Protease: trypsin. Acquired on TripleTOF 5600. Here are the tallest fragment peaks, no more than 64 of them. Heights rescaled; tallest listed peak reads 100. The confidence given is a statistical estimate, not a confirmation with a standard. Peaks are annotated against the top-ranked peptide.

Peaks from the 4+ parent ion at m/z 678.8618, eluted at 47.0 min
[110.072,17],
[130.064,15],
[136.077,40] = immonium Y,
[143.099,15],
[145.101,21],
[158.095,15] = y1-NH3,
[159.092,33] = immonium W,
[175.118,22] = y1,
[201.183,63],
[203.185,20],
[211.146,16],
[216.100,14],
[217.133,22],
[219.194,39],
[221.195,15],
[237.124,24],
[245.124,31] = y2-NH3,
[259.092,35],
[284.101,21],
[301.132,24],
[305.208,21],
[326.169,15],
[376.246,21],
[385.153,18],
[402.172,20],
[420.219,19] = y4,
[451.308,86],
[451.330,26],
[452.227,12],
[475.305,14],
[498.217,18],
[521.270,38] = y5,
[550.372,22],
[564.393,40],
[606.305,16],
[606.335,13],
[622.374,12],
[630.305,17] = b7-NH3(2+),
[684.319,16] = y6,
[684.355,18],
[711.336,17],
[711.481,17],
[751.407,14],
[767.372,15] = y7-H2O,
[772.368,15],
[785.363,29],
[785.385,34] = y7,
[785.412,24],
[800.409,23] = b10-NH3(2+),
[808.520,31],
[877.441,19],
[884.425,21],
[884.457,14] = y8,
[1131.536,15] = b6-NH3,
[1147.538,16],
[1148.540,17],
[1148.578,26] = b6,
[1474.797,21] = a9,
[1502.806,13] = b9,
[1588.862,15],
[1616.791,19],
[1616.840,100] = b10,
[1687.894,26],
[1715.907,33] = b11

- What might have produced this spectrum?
  #1 (+304.21)-WDRRDDQILNVLVTYTASSR, near certain, 99%